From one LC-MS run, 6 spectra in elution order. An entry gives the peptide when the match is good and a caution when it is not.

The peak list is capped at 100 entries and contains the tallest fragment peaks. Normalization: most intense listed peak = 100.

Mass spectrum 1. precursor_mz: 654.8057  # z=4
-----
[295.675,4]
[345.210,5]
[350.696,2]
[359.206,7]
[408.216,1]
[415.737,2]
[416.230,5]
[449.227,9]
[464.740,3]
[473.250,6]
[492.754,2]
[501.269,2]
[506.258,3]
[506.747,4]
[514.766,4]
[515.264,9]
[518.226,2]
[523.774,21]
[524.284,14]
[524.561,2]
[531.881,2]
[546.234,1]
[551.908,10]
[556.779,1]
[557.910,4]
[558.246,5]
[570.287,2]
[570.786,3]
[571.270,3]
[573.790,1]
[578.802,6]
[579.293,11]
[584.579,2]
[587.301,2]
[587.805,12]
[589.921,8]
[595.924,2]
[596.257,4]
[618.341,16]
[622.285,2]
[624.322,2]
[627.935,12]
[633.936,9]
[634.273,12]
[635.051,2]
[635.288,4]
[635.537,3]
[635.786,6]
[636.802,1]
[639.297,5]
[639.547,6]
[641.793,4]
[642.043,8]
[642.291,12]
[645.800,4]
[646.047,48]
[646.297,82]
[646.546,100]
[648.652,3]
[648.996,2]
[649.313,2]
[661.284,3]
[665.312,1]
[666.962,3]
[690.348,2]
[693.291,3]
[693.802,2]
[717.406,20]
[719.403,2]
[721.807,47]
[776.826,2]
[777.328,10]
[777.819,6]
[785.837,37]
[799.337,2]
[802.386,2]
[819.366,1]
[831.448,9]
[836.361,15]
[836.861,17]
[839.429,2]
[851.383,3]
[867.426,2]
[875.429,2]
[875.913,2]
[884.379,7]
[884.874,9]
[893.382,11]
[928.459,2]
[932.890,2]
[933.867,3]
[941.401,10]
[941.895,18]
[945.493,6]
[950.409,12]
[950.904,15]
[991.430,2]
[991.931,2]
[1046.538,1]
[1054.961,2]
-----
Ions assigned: 721.81 is y13++, 785.84 is y14++, 523.77 is b9++, 717.41 is b6+, 941.90 is y17-NH3++, 836.86 is y15++ iso1, 618.34 is b5+, 836.36 is y15++, 950.90 is y17++ iso1, 950.41 is y17++, 634.27 is y17+++ iso1, 587.81 is b10++, 579.29 is b10-NH3++, 893.38 is y16++, 941.40 is y17-H2O++, 777.33 is y14-NH3++, 884.87 is y16-NH3++, 515.26 is b9-NH3++, 831.45 is b7+, 633.94 is y17+++, 449.23 is y8++, 359.21 is b6++, 884.38 is y16-H2O++, 635.79 is y11++, 578.80 is b10-H2O++, 945.49 is b8+, 473.25 is b8++, 558.25 is y15+++ iso1, 416.23 is b7++, 596.26 is y16+++ iso1, 557.91 is y15+++, 514.77 is b9-H2O++, 851.38 is b15-H2O++, 693.29 is y12++, 464.74 is b8-NH3++, 666.96 is y18+++, 595.92 is y16+++, 991.93 is y18-NH3++ iso1, 350.70 is b6-NH3++, 928.46 is b8-NH3+, 776.83 is y14-H2O++, 991.43 is y18-NH3++, 665.31 is b12-NH3++, 1046.54 is b9+
Suggested sequence: IRNSFVNNTQGDEEN(deam)GFSDRTSK - strong
Modifications: deamidation on N15
Error: +3.4 ppm
From protein: Rho GTPase-activating protein 5 (Arhgap5, P97393)

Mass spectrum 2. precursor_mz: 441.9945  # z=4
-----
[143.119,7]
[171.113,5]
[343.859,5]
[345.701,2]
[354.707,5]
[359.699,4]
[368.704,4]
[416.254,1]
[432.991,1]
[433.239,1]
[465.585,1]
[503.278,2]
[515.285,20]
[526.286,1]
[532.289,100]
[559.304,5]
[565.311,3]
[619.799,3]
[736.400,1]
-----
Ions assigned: 532.29 is y14+++, 515.29 is y9++, 143.12 is a2+, 343.86 is y9+++, 171.11 is b2+, 359.70 is b7-H2O++, 368.70 is b7++, 565.31 is y15+++, 503.28 is y13+++, 465.59 is y12+++, 736.40 is b7+
Suggested sequence: AVSLHDLPARPTAFNR - strong
Modifications: none
Error: +3.3 ppm
From protein: Transmembrane and coiled-coil domains protein 2 (Tmcc2, Q80W04)

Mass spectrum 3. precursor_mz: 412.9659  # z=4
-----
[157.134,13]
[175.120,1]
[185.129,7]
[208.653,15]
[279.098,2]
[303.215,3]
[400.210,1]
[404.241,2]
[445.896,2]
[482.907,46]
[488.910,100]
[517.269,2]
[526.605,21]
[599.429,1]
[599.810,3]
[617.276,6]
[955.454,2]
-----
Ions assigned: 488.91 is y11+++, 526.61 is y12+++, 208.65 is y3++, 157.13 is a2+, 185.13 is b2+, 617.28 is b10++, 599.81 is y9++, 303.22 is y2+, 404.24 is y6++, 955.45 is b8+, 445.90 is y10+++, 279.10 is int. YD, 517.27 is y8-H2O++, 400.21 is y9+++, 175.12 is y1+
Suggested sequence: ALEHFT(fo)DLYDIKR - strong
Modifications: formylation on T6
Error: +5.3 ppm

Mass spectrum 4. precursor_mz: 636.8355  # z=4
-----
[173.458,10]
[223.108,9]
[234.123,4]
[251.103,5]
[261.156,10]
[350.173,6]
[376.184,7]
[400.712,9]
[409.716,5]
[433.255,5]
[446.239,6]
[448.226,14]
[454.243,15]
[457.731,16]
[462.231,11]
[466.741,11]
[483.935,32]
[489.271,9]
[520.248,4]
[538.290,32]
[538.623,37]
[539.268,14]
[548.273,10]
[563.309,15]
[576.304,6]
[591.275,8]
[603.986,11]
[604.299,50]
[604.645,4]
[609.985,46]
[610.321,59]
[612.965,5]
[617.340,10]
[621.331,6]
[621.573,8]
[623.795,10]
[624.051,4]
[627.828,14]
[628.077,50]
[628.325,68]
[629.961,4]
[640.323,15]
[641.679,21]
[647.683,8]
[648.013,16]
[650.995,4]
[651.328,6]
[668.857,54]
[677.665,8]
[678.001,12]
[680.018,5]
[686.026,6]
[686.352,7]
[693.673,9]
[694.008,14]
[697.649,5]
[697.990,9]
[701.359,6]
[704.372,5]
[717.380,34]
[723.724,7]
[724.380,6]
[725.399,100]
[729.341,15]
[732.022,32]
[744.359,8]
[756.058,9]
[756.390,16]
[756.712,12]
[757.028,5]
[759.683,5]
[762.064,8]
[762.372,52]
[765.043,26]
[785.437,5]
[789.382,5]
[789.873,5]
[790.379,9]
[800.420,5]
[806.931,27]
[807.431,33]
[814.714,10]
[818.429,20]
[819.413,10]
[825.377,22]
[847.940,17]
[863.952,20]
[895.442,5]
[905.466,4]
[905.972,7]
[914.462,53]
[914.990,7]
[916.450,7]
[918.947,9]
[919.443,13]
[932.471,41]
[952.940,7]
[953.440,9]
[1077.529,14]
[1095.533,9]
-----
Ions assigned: 725.40 is b13++, 610.32 is b16+++ iso1, 668.86 is b12++, 914.46 is b16++, 604.30 is y6+, 609.99 is b16+++, 932.47 is y9+, 538.62 is b14+++ iso1, 717.38 is y7+, 807.43 is b14++ iso1, 483.94 is b13+++, 538.29 is b14+++, 806.93 is b14++, 863.95 is b15++, 818.43 is y8+, 648.01 is b17+++ iso1, 457.73 is y9-H2O++, 563.31 is b10++, 539.27 is y10-H2O++, 1077.53 is y10-H2O+, 466.74 is y9++, 261.16 is y3+, 548.27 is y10++, 617.34 is b5+, 489.27 is y5+, 1095.53 is y10+, 400.71 is y8-H2O++, 647.68 is b17+++, 762.06 is b20+++, 723.72 is b19+++, 376.18 is y4+, 905.97 is b16-NH3++, 576.30 is b15+++, 686.03 is b18+++, 701.36 is y13-H2O++, 446.24 is b12+++, 800.42 is y8-H2O+, 785.44 is b7+, 433.26 is b3+, 409.72 is y8++, 905.47 is b16-H2O++
Suggested sequence: RYLPSPAKPDPNLYNTLDLN(deam)GGK - very strong
Modifications: deamidation on N20
Error: +4.3 ppm
From protein: Band 3 anion transport protein (Slc4a1, P04919)

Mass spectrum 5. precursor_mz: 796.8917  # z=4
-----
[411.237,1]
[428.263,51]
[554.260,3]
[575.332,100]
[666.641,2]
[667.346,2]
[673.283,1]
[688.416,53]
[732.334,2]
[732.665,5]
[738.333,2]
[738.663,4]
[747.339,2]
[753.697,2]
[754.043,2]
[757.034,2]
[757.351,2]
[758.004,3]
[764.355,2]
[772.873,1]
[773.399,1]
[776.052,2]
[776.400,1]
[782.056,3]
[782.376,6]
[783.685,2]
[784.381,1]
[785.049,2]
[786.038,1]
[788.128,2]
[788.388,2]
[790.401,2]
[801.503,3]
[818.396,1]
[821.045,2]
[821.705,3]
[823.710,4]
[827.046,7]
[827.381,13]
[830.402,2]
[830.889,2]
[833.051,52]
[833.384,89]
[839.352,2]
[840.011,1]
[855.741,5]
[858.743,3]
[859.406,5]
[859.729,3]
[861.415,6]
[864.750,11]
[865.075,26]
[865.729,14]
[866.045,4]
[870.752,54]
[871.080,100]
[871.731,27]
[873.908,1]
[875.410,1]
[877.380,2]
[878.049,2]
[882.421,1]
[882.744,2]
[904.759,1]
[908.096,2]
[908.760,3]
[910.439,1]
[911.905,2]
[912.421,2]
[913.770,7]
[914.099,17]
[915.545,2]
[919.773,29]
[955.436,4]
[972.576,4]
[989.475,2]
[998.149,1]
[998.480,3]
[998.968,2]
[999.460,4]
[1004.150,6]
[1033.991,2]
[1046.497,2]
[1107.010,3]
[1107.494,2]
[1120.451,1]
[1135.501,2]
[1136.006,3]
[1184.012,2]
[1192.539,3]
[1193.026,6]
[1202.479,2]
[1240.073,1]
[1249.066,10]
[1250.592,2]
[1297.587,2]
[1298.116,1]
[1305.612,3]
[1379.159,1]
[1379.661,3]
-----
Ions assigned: 575.33 is y5+, 871.08 is b24+++ iso1, 833.38 is b23+++ iso1, 870.75 is b24+++, 688.42 is y6+, 833.05 is b23+++, 428.26 is y4+, 919.77 is b25+++, 1249.07 is b23++, 1004.15 is b28+++, 738.66 is b20+++ iso1, 972.58 is y9+, 955.44 is b17++, 1305.61 is b24++, 998.48 is y19-NH3++, 1192.54 is b22++, 801.50 is y7+, 1107.01 is b20++, 1136.01 is b21++ iso1, 1379.66 is b25++ iso1, 915.55 is y8+, 757.35 is b21+++, 830.40 is b15++, 998.97 is b18++, 738.33 is b20+++, 1184.01 is b22-NH3++, 764.36 is b14-NH3++, 1135.50 is b21++, 1240.07 is b23-H2O++, 873.91 is b16++, 411.24 is y4-NH3+, 772.87 is b14++, 1379.16 is b25++
Suggested sequence: MVRQPSRESTDGSIN(deam)SYSSEGNLIFPGVR - moderate

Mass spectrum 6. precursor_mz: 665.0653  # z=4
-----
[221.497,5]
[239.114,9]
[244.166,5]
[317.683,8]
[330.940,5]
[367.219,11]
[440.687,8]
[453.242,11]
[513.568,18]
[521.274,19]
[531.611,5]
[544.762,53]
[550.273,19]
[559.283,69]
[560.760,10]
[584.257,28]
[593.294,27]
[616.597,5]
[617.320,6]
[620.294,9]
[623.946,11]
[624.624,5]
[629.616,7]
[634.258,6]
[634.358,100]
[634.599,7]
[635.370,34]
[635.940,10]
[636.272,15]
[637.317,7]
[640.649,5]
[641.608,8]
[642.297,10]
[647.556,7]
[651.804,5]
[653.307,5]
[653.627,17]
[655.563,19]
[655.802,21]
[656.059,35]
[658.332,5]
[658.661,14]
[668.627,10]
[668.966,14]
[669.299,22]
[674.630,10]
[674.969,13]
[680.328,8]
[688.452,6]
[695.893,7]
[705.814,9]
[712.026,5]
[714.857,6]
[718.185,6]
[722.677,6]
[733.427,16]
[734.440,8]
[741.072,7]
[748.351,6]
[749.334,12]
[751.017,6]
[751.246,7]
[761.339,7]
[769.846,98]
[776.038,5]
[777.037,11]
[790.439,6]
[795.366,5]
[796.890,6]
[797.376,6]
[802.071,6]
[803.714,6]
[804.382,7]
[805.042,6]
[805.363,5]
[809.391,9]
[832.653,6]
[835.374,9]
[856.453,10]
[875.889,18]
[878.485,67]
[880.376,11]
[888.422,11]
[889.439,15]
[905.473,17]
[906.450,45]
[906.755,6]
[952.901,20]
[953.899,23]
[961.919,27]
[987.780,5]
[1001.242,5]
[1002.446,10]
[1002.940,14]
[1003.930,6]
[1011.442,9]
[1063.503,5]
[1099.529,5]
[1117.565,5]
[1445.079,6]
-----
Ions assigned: 634.36 is y5+, 769.85 is b12++, 559.28 is y10++, 584.26 is b14+++, 961.92 is b16++, 952.90 is b16-H2O++, 521.27 is y4+, 550.27 is y10-H2O++, 875.89 is b14++, 513.57 is b12+++, 905.47 is y8+, 733.43 is y6+, 1002.94 is b17-NH3++, 674.97 is b17+++ iso1, 453.24 is y8++, 367.22 is y6++, 1002.45 is b17-H2O++, 674.63 is b17+++, 809.39 is y20+++, 705.81 is b11++, 1011.44 is b17++, 317.68 is y5++, 641.61 is b16+++, 761.34 is b12-NH3++, 790.44 is y7+, 1117.57 is y10+, 244.17 is y2+, 1099.53 is y10-H2O+
Suggested sequence: NDVC(cam)RPGRYYEQPDN(deam)GVLNYPK isolated at M+2 - strong
Modifications: carbamidomethylation on C4 and deamidation on N15
From protein: Sodium/potassium-transporting ATPase subunit beta-2 (Atp1b2, P14231)

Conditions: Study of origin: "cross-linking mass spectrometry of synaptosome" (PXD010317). Origin (species): Mus musculus. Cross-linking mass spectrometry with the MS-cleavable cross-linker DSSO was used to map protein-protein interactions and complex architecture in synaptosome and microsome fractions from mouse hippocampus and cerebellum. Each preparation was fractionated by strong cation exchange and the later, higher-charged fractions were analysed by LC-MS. Experimental condition: run type: fraction series; strain: C57BL/6; material: cerebellum; extract: synaptosome fraction; treatment: DSSO cross-linking; fraction: SCX fraction 19. Proteolysis: trypsin. MS/MS on LTQ Orbitrap Elite, fragmentation by CID.